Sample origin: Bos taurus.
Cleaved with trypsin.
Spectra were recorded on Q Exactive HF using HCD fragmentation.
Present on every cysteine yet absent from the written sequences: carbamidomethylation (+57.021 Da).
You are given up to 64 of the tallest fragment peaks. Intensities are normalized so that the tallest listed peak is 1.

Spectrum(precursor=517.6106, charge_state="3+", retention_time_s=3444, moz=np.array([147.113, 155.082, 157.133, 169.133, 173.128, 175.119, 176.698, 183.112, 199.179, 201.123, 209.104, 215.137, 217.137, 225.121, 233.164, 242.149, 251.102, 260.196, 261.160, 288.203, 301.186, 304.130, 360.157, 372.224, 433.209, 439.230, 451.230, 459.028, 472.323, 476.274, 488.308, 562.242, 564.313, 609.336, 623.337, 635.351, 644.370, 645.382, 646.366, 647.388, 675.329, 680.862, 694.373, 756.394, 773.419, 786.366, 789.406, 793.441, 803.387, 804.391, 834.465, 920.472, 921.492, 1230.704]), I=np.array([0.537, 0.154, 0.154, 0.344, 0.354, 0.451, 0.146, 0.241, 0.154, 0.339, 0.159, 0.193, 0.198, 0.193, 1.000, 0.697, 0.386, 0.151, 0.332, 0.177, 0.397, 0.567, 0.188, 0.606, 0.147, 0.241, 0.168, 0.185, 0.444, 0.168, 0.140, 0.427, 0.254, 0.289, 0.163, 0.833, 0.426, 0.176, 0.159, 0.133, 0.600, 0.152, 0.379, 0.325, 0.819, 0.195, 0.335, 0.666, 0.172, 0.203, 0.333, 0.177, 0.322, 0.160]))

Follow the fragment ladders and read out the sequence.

In neutral form, the 3+ precursor at m/z 517.6106 has a mass of 1549.810 Da.

We read the y series from the C-terminus, starting from water plus a proton (19.018):
y1 175.119: +156.101 = R
y? 562.242: +387.123 = residues left unassigned
y? 675.329: +113.087 = L/I
y? 803.387: +128.058 = Q
Subtracting the last y ion from MH+: 747.43 = residues left unassigned

b series, N-terminal residue first, counted from a proton (1.007):
b? 451.230: +450.223 = residues left unassigned
b? 564.313: +113.083 = L/I
b? 635.351: +71.038 = A

Across the two ladders, b 635.351 to the complement of y 803.387: 113.09 = L/I

From these steps alone: (450.223 Da)LALQL(387.123 Da)R. Mass does not tell L from I, so L stands for either.

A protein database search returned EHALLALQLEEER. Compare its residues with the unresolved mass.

The gap of 450.223 is EHAL, calculated 450.223.
The gap of 387.123 is EEE, calculated 387.128.
Calculated mass 1549.810 Da; observed 1549.810 Da.

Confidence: very high
Peaks accounted for:
y1	175.119
b4	451.230
y4	562.242
b5	564.313
b6	635.351
y5	675.329
y6-NH3	786.366
y6	803.387